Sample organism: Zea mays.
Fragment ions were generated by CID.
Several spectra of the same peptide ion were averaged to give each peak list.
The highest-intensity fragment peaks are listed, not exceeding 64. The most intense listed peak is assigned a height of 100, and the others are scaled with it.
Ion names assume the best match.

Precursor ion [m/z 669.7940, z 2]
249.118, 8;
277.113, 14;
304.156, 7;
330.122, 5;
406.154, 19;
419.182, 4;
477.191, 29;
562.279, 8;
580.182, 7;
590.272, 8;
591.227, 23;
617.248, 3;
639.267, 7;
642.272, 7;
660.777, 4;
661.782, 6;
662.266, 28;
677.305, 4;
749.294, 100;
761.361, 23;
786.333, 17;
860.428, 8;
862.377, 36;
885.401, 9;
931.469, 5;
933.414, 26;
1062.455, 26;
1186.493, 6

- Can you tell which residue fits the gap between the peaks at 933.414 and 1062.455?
  A difference of 129.041 is observed; it matches glutamate (E), residue mass 129.043.

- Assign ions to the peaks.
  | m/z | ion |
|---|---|
| 249.118 | a2 |
| 277.113 | b2 |
| 304.156 | y2 |
| 330.122 | int(EEA) |
| 406.154 | b3 |
| 419.182 | y3 |
| 477.191 | b4 |
| 562.279 | a5 |
| 590.272 | b5 |
| 591.227 | y5 |
| 660.777 | p-H2O 2+ |
| 662.266 | y6 |
| 677.305 | b6 |
| 749.294 | y7 |
| 862.377 | y8 |
| 933.414 | y9 |
| 1062.455 | y10 |

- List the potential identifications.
  FEEAISAGDDER (0.99)

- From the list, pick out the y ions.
  y2, y3, y5, y6, y7, y8, y9 and y10.

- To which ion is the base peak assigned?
  Assignment for m/z 749.294: y7, i.e. the last 7 residues (SAGDDER), charge 1+.

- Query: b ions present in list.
  b2, b3, b4, b5 and b6.